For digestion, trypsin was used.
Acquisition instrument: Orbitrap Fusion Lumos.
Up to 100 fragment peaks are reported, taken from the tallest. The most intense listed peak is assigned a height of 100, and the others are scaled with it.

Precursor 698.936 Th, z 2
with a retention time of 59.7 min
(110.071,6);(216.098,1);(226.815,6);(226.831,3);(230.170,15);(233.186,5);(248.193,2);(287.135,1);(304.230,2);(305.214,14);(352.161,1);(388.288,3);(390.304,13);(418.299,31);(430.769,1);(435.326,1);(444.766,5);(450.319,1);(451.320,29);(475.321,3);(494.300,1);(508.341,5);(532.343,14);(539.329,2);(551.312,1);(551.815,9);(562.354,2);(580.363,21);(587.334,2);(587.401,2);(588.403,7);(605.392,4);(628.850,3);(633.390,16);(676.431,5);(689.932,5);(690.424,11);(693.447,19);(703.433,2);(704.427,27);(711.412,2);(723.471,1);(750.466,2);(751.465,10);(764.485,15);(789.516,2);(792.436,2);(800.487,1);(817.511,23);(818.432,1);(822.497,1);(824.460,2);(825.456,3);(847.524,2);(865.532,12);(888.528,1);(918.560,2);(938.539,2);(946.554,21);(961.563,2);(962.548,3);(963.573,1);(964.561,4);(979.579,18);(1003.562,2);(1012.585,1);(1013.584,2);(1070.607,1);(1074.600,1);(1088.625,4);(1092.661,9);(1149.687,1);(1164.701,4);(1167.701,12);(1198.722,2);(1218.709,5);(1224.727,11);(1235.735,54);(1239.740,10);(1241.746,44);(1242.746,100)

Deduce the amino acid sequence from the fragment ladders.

The precursor is at m/z 698.936, its charge is 2+, and its neutral mass is 1395.857 Da.

The y ions, taken from the C-terminus, build up from water plus a proton (19.018):
y1 451.320: +432.302 = K(+304.21)
y2 580.363: +129.043 = E
y3 693.447: +113.084 = L/I
y4 764.485: +71.038 = A
y5 865.532: +101.047 = T
y6 979.579: +114.047 = N
From the last y ion to the whole peptide (MH+): 417.29 = L/I with the terminal +304.21

The b ladder begins at 1.007 (a proton) and is read from the N-terminus:
b1 418.299: +417.292 = L/I with the terminal +304.21
b2 532.343: +114.044 = N
b3 633.390: +101.047 = T
b4 704.427: +71.037 = A
b5 817.511: +113.084 = L/I
b6 946.554: +129.043 = E
Last b -> MH+ - H2O (whole peptide): 432.30 = K(+304.21)

We match the spectrum to [+304.2071]-LNTALEK[+304.2071], calculated mass 1395.858 Da. The masses do not tell L from I, so that choice is not read from the ladders.

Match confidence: 0.99
Peak annotations:
  216.098 int. NT
  287.135 int. NTA
  305.214 intact tag
  390.304 a1
  418.299 b1
  451.320 y1
  532.343 b2
  562.354 y2-H2O
  580.363 y2
  605.392 a3
  633.390 b3
  676.431 a4
  689.932 parent-H2O 2+
  690.424 parent-NH3 2+
  693.447 y3
  704.427 b4
  764.485 y4
  789.516 a5
  800.487 b5-NH3
  817.511 b5
  847.524 y5-H2O
  865.532 y5
  918.560 a6
  946.554 b6
  961.563 y6-H2O
  962.548 y6-NH3
  979.579 y6
Probable second peptide in the scan: [+304.2071]-GIIYHVDATQSVGK[+304.2071] (3+), giving b2 475.321, y2 508.341, b3 588.403, b4 751.465, y5 822.497, b5 888.528